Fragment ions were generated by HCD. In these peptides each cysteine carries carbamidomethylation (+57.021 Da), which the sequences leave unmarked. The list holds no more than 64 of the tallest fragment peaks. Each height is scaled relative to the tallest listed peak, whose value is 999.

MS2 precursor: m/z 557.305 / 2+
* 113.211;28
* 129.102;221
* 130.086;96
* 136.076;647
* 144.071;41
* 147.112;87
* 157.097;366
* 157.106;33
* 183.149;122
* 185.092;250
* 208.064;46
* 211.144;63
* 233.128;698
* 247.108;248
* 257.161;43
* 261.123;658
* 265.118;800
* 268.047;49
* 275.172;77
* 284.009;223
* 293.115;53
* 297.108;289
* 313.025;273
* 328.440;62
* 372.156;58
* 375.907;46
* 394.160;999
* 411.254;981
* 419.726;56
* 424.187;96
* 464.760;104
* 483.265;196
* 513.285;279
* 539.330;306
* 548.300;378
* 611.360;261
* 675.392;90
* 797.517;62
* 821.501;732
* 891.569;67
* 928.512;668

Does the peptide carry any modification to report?
Modifications to report: none.

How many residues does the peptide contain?
Residues: 9.

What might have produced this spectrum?
EYPLKAHQK - 99%

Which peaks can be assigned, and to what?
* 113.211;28 [n/a]
* 129.102;221 [y1-H2O]
* 130.086;96 [y1-NH3]
* 136.076;647 [imm(Y)]
* 144.071;41 [n/a]
* 147.112;87 [y1]
* 157.097;366 [n/a]
* 157.106;33 [n/a]
* 183.149;122 [int(PL-CO)]
* 185.092;250 [n/a]
* 208.064;46 [n/a]
* 211.144;63 [int(PL)]
* 233.128;698 [int(YP-CO)]
* 247.108;248 [n/a]
* 257.161;43 [y2-H2O]
* 261.123;658 [int(YP)]
* 265.118;800 [a2]
* 268.047;49 [n/a]
* 275.172;77 [y2]
* 284.009;223 [n/a]
* 293.115;53 [b2]
* 297.108;289 [n/a]
* 313.025;273 [n/a]
* 328.440;62 [n/a]
* 372.156;58 [b3-H2O]
* 375.907;46 [n/a]
* 394.160;999 [n/a]
* 411.254;981 [y7^2+]
* 419.726;56 [n/a]
* 424.187;96 [n/a]
* 464.760;104 [n/a]
* 483.265;196 [y4]
* 513.285;279 [n/a]
* 539.330;306 [n/a]
* 548.300;378 [precursor-H2O^2+]
* 611.360;261 [y5]
* 675.392;90 [int(PLKAHQ)]
* 797.517;62 [n/a]
* 821.501;732 [y7]
* 891.569;67 [n/a]
* 928.512;668 [n/a]